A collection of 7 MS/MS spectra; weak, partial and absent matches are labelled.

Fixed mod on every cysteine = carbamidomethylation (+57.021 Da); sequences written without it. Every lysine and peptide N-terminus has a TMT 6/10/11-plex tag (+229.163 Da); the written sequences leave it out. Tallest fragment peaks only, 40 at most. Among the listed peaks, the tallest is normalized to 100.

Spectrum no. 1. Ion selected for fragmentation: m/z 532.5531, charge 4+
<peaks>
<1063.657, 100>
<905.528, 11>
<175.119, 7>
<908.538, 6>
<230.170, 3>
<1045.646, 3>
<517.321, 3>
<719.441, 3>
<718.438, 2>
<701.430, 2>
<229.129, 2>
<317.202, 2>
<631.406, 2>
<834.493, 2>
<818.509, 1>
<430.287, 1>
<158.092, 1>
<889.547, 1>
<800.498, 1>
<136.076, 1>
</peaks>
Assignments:
136.076  imm. Y
230.170  whole tag
Candidate sequences:
  TEGDGVYTLNDKK 0.60
  SSLTTHMAIHTGEKR 0.15
Another sequence also explains some of the peaks.

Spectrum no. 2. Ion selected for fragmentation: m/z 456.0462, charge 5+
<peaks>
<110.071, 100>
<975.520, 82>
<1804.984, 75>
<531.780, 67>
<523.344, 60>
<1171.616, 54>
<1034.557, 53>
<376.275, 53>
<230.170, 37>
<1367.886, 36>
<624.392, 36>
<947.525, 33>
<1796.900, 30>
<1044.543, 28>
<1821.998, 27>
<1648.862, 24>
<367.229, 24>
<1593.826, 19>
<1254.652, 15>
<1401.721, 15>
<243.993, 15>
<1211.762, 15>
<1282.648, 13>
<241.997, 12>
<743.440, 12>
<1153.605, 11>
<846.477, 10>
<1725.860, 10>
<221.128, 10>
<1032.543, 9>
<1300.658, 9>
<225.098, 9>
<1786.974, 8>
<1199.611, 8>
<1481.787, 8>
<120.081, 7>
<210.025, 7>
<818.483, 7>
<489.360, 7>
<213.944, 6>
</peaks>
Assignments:
110.071  imm. H
230.170  whole tag
367.229  b1
1481.787  y10
1725.860  y12
1796.900  y13
Candidate sequences:
  HIAEDSDRKYEEVAR 0.90
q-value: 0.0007; Protein match: Tropomyosin beta chain (TPM2, P07951); Location: 153-167; Stretches of unproven order: E4-D5, S6-R15

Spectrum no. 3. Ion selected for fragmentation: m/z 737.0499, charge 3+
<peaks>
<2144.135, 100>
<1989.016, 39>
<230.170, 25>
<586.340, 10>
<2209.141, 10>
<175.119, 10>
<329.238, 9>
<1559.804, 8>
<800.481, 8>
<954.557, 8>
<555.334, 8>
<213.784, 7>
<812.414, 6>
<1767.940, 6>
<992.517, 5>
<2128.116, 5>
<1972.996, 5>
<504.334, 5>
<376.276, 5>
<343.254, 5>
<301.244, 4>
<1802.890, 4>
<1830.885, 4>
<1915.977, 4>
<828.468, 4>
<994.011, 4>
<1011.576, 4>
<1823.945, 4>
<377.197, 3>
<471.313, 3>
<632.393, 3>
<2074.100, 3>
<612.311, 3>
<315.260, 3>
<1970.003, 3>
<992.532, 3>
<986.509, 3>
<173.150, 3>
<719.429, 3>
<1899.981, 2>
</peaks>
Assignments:
175.119  y1
230.170  whole tag
315.260  a1
343.254  b1
377.197  y3
471.313  b2
586.340  b3
828.468  b5
992.532  y6
1559.804  y11-64
1802.890  y13-64
1899.981  b12-64
2209.141  precursor
Candidate sequences:
  LQDEIQNM[Oxidation]KEEMAR 0.90
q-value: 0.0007; Protein match: Vimentin (VIM, P08670); Location: 365-378; Stretches of unproven order: E4-I5, Q6-M8, K9-E11, M12-A13

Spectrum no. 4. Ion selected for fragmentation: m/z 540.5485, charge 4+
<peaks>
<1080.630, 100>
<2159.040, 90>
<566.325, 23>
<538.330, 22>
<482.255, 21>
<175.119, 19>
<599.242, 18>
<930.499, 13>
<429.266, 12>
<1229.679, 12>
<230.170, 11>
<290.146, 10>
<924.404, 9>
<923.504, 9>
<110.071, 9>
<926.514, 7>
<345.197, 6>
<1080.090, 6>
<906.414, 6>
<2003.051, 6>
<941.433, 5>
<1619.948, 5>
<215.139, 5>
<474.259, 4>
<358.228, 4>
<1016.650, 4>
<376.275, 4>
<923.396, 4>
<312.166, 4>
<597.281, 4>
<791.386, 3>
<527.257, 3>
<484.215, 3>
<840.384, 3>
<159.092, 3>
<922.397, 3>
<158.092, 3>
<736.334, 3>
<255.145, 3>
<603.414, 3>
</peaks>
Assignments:
158.092  y1-17
175.119  y1
230.170  whole tag
603.414  y3
930.499  b6
1080.090  precursor(2+)
1229.679  y9
Candidate sequences:
  FQRPGDPQSAQDKAR 0.60

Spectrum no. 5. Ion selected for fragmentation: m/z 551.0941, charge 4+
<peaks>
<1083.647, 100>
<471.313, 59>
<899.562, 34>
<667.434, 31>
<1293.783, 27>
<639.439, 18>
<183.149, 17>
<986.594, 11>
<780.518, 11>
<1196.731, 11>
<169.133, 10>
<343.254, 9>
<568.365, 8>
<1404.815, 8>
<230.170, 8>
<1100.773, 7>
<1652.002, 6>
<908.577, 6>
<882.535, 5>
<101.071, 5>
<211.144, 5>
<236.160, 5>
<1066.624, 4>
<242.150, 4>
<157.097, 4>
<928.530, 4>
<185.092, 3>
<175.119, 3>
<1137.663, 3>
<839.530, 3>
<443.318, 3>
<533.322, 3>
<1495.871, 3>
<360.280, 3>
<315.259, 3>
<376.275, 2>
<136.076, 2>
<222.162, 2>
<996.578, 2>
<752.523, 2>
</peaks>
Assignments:
101.071  imm. Q
157.097  int(GV)
175.119  y1
183.149  int(PL-28)
185.092  int(PS)
211.144  int(PL)
230.170  whole tag
242.150  int(LQ)
315.259  a1
343.254  b1
443.318  a2
471.313  b2
533.322  y9-18(2+)
568.365  b3
639.439  a4
667.434  b4
752.523  a5
780.518  b5
882.535  y7-17
899.562  y7
908.577  b6
986.594  y8
1066.624  y9-17
1083.647  y9
1196.731  y10
1293.783  y11
1404.815  y12-17
Candidate sequences:
  LQPVLQPLPSPGVGGKR 0.99
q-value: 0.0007; Protein match: Collagen alpha-3(VI) chain (COL6A3, P12111); Location: 1216-1232; Stretches of unproven order: P11-K16

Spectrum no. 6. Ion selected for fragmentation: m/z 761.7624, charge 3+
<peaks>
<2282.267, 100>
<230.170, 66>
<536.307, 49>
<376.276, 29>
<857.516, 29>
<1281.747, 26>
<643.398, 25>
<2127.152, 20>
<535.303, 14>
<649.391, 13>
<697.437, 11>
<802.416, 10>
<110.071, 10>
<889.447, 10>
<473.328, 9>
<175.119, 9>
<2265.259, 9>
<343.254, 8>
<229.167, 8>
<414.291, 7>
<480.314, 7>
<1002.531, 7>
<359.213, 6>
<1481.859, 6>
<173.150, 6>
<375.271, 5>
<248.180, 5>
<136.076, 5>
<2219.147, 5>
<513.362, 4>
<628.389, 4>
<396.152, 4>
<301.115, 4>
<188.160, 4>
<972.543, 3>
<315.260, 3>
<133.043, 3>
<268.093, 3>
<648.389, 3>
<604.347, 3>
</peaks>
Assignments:
110.071  imm. H
175.119  y1
230.170  whole tag
359.213  b1
536.307  y7(2+)
802.416  b5
857.516  y5
889.447  b6
972.543  y6
1002.531  b7
1281.747  y9
1481.859  y11
Candidate sequences:
  ETNLDSLPLVDTHSKR 0.99
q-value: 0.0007; Protein match: Vimentin (VIM, P08670); Location: 425-440; Stretches of unproven order: T2-D5, P8-L9, T12-K15

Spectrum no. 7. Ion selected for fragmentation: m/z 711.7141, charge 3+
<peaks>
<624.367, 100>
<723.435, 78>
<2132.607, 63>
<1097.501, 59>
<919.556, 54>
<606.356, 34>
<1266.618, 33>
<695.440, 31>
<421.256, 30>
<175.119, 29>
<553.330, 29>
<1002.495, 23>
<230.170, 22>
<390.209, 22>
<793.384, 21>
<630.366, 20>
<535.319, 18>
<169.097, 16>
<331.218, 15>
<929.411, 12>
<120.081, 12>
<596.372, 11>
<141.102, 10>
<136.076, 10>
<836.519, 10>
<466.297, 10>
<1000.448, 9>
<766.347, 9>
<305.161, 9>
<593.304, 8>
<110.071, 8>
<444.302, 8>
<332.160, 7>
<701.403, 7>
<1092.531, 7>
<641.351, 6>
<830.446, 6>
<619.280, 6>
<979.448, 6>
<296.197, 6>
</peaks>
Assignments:
110.071  imm. H
120.081  imm. F
136.076  imm. Y
141.102  int(PA-28)
169.097  int(PA)
175.119  y1
230.170  whole tag
332.160  int(PAY)
390.209  y3
466.297  b2
535.319  b3-18
553.330  b3
596.372  a4
606.356  b4-18
619.280  y5
624.367  b4
695.440  a5
723.435  b5
766.347  y6
836.519  b6
919.556  b7-18
929.411  y7
1000.448  y8
1097.501  y9
Candidate sequences:
  VHSAVITVPAYFNDSQR 0.99
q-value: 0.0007; Protein match: Heat shock-related 70 kDa protein 2 (HSPA2, P54652); Location: 140-156; Stretches of unproven order: V1-H2, T7-V8, N13-D14, S15-Q16

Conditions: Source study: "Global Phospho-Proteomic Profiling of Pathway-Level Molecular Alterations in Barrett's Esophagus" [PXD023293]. Sample source (organism): Homo sapiens. Protein digestion was performed with trypsin. Recorded on Q Exactive HF-X. Fragment m/z values are singly charged equivalents where a charge could be assigned, and as recorded otherwise.